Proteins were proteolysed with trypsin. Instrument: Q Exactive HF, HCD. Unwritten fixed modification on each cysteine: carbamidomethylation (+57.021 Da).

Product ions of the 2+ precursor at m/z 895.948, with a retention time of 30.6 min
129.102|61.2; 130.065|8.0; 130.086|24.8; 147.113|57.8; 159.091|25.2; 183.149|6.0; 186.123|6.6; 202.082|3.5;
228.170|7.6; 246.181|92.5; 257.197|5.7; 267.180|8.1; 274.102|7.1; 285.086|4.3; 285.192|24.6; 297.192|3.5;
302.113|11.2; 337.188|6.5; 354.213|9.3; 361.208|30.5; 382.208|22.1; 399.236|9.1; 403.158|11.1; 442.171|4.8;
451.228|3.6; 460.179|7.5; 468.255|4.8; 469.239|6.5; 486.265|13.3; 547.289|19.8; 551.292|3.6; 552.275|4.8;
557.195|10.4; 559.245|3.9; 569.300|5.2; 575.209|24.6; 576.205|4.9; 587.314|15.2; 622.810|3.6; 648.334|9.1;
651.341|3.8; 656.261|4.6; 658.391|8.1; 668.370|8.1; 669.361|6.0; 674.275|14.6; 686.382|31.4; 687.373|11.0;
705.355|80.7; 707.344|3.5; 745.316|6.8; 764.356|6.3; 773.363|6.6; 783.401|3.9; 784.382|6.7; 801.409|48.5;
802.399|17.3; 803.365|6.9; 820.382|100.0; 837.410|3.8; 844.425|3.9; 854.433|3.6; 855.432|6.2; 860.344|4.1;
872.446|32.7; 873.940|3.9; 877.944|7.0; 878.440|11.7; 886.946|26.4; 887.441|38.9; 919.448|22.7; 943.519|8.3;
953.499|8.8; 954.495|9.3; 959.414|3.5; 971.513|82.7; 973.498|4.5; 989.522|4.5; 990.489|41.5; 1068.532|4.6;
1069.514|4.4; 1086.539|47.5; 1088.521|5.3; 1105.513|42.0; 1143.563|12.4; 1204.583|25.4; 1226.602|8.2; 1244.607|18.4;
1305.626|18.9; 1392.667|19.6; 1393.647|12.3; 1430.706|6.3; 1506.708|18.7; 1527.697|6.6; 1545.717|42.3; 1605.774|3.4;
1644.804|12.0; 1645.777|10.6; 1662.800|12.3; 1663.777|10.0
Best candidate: KGVNSTVDAVN[Deamidated]GTWDVK
Confidence: 0.99
Elemental formula: C77H123N21O28
Theoretical neutral mass: 1789.8846 Da
Share of listed intensity explained: 84%
Bond coverage: 16 of 16
Residues whose order the peaks leave open: none
Interpreted peaks:
m/z 147.113: y1
m/z 246.181: y2
m/z 361.208: y3
m/z 547.289: y4
m/z 648.334: y5
m/z 705.355: y6
m/z 820.382: y7
m/z 919.448: y8
m/z 990.489: y9
m/z 1105.513: y10
m/z 1204.583: y11
m/z 1305.626: y12
m/z 1392.667: y13
m/z 1506.708: y14
m/z 1605.774: y15
m/z 1662.800: y16
m/z 186.123: b2
m/z 285.192: b3
m/z 399.236: b4
m/z 486.265: b5
m/z 587.314: b6
m/z 686.382: b7
m/z 801.409: b8
m/z 872.446: b9
m/z 971.513: b10
m/z 1086.539: b11
m/z 1143.563: b12
m/z 1244.607: b13
m/z 622.810: b13++
m/z 1545.717: b15
m/z 773.363: b15++
m/z 129.102: y1-H2O
m/z 130.086: y1-NH3
m/z 228.170: y2-H2O
m/z 451.228: y8-H2O++
m/z 1645.777: y16-NH3
m/z 267.180: b3-H2O
m/z 382.208: b4-NH3
m/z 468.255: b5-H2O
m/z 469.239: b5-NH3
m/z 569.300: b6-H2O
m/z 668.370: b7-H2O
m/z 669.361: b7-NH3
m/z 783.401: b8-H2O
m/z 784.382: b8-NH3
m/z 854.433: b9-H2O
m/z 953.499: b10-H2O
m/z 954.495: b10-NH3
m/z 1068.532: b11-H2O
m/z 1069.514: b11-NH3
m/z 1226.602: b13-H2O
m/z 1527.697: b15-H2O
m/z 764.356: b15-H2O++
m/z 257.197: a3
m/z 658.391: a7
m/z 943.519: a10
m/z 886.946: precursor-H2O++
m/z 887.441: precursor-NH3++
m/z 202.082: int NS
m/z 274.102: int N[Deamidated]GT
m/z 302.113: int WD
m/z 403.158: int TWD
m/z 460.179: int N[Deamidated]GTW
m/z 159.091: immonium W